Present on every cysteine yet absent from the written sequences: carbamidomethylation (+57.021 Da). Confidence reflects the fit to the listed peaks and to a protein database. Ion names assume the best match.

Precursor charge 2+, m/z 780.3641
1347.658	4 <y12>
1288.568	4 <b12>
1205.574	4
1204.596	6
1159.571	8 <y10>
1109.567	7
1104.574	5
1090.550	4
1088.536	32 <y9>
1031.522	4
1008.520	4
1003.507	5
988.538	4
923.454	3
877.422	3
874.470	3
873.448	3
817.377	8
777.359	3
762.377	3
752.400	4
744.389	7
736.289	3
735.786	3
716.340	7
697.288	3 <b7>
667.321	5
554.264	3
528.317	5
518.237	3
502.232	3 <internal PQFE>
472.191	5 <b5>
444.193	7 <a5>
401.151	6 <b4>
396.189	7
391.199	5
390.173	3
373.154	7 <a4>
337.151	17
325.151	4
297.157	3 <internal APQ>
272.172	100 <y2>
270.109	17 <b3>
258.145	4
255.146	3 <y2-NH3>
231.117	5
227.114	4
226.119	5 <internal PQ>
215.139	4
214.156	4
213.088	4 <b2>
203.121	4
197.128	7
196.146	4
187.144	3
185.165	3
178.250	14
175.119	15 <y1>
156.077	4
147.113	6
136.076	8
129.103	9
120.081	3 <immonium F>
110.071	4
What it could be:
1) PDGMAPQFEISDPR: 99%
Elemental formula: C67H102N18O23S
Theoretical neutral mass: 1558.7086 Da
Explained intensity: 50%
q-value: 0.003
Stretches of unproven order: P1-D2, P6-Q7, F8-D12

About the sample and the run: Sample source (organism): Moorella thermoacetica ATCC 39073. The sample was digested using trypsin. Run on Orbitrap Fusion Lumos, fragmented with HCD.